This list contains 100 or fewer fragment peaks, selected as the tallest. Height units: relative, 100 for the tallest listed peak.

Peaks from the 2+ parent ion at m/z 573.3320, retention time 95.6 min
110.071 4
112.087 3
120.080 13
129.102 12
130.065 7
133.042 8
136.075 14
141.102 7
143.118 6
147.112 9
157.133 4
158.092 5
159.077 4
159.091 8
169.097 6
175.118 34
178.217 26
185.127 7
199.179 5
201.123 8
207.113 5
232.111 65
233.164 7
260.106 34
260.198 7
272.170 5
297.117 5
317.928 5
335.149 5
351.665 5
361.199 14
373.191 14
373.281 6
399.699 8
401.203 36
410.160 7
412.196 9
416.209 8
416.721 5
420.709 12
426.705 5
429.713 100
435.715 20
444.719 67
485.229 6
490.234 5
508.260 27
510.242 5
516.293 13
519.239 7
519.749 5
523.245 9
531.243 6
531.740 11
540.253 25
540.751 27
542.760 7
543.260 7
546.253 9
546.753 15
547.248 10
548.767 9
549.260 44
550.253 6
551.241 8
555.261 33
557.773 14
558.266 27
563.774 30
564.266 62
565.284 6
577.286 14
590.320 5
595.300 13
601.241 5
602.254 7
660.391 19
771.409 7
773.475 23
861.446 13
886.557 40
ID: C(cam)VLLSAELLK (99%)
Chemical formula: C51H92N12O15S
Theoretical neutral mass: 1144.6526 Da
Matched intensity: 19%
Bonds covered: 6 of 9
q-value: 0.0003
Observed mass: 1144.649 Da
Peak identities: 147.112 -> y1+, 260.198 -> y2+, 373.281 -> y3+, 660.391 -> y6+, 773.475 -> y7+, 886.557 -> y8+, 260.106 -> b2+, 373.191 -> b3+, 129.102 -> y1-H2O+, 133.042 -> a1+, 232.111 -> a2+

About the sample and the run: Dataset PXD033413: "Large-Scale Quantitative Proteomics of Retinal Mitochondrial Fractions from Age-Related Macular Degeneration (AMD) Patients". Sampled organism(s): Homo sapiens. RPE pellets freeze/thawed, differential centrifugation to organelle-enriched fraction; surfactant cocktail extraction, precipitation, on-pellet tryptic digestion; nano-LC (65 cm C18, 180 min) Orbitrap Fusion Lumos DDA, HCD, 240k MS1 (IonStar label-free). Peptides were generated by digestion with trypsin. The data come from Orbitrap Fusion Lumos.